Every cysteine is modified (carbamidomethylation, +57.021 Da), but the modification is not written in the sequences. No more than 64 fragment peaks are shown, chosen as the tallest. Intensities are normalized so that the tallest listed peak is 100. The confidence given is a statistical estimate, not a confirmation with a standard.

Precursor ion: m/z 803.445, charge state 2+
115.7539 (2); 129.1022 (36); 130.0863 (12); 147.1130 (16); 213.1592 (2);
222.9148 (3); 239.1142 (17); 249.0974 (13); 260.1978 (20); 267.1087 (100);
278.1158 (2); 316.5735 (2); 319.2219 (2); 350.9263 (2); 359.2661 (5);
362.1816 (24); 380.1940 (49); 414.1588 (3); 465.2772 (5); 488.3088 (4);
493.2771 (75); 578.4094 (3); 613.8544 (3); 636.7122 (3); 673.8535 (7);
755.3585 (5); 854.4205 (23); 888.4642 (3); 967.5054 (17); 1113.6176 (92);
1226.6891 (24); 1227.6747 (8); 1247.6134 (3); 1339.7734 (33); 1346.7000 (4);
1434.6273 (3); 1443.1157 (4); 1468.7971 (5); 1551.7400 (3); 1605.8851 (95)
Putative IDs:
1) HEILPKAEAEEVLK - 99%
Calculated mass: 1604.8774 Da | Explained intensity: 87% | Backbone bonds with an ion: 8 of 13 | Protein match: DNA-directed RNA polymerase subunit Rpo5 (rpoH, A0A060HJY2)
Peak identities:
ion	m/z
y1-H2O	129.1022
y1-NH3	130.0863
y1	147.1130
internal VL	213.1592
a2	239.1142
b2-H2O	249.0974
y2	260.1978
b2	267.1087
y3	359.2661
b3-H2O	362.1816
b3	380.1940
y4	488.3088
b4	493.2771
y11^2	613.8544
b12^2	673.8535
y8	888.4642
y10	1113.6176
y11	1226.6891
b11	1247.6134
y12	1339.7734
b12	1346.7000
precursor	1605.8851

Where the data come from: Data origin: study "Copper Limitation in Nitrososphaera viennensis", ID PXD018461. Sample origin: Nitrososphaera viennensis EN76. Conditions of this sample: strain: EN76; material: cells; treatment: copper limitation (TETA chelator); time: 13 days; extract: TRIzol protein extract. Protease: trypsin. Instrument | Q Exactive Plus. Note that fragments of known charge are reported as if singly charged.